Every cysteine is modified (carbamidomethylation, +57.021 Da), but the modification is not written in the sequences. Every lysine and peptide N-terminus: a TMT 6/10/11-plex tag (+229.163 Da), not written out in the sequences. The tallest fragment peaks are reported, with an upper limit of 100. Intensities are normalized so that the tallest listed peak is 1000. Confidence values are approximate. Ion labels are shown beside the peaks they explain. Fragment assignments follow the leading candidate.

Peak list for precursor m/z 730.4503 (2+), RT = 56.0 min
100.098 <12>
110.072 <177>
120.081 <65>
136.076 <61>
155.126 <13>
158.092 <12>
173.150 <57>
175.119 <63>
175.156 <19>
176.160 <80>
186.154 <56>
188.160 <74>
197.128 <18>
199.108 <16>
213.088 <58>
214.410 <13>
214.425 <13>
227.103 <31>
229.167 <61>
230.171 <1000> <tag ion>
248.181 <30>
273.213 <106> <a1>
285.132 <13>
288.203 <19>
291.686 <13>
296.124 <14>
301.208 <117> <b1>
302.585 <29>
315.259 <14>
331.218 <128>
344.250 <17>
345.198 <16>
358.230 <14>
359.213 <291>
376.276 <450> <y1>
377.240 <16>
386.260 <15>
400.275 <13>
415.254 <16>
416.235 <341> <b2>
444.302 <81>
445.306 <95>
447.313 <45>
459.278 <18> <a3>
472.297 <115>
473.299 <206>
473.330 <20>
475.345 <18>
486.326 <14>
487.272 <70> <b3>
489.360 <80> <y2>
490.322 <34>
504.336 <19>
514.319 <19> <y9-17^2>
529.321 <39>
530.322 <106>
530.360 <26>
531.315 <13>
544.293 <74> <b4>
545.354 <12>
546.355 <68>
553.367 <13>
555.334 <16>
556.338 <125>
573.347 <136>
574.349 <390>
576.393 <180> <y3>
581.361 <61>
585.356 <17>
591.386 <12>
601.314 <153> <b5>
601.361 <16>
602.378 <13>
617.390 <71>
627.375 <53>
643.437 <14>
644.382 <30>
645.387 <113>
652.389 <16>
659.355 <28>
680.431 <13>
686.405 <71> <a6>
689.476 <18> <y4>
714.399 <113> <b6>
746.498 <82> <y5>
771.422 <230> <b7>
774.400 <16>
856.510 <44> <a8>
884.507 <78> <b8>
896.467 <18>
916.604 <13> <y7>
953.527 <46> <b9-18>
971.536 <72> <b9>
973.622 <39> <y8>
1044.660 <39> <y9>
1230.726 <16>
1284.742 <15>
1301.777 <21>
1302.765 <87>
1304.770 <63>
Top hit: ADAGGLGISIK
Reliability: 0.99
Error: +3.3 ppm | Explained intensity: 47% | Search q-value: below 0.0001 | Observed mass: 1458.886 Da | Residues whose order the peaks leave open: none

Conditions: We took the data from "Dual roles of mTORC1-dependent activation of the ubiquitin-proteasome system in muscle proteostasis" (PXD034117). Sample from Mus musculus. Recorded for this sample: material: skeletal muscle. The protein sample was treated with trypsin for digestion. Measured on Q Exactive HF.